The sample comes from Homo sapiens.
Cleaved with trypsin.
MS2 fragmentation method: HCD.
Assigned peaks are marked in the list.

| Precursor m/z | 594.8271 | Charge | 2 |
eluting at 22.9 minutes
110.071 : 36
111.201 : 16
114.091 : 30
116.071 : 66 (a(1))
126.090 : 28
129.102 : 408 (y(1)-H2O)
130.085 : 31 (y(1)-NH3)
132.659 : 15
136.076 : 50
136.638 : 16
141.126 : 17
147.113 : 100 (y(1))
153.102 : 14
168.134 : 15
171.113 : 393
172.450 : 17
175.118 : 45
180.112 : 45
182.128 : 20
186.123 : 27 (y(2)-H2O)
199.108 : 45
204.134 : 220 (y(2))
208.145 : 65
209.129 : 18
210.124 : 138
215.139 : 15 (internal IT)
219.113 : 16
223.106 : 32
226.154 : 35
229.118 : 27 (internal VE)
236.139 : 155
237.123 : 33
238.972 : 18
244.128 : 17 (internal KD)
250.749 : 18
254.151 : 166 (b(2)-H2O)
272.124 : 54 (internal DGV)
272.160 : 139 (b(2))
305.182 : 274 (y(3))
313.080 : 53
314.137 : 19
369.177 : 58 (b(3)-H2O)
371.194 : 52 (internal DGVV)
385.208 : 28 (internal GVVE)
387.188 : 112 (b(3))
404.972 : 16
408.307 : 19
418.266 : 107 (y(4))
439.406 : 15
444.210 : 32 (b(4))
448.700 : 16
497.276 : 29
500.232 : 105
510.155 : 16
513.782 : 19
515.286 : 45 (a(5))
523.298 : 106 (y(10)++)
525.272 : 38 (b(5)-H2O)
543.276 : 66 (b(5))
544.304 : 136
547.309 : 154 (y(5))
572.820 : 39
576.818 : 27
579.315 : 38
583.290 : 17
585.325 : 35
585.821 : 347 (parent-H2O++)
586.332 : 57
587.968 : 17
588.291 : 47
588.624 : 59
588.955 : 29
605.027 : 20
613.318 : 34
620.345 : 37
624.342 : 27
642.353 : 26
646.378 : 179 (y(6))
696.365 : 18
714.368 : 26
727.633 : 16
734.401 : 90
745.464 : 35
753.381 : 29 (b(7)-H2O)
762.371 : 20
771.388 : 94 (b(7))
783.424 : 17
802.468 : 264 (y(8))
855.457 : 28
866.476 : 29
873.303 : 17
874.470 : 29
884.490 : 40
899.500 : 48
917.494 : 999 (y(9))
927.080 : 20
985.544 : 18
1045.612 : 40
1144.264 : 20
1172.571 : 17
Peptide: [+42.0106]-TKDGVVEITGK [0.99]
Modifications: acetylation on the N-terminus
Formula: C51H89N13O19
Calculated monoisotopic mass: 1187.6398 Da
Mass error: -0.1 ppm
Source protein: Heat shock protein beta-1 (HSPB1, P04792)
Location: 113-123
Taxon: Homo sapiens
Measured neutral mass: 1187.640 Da
Order not shown by the fragments: none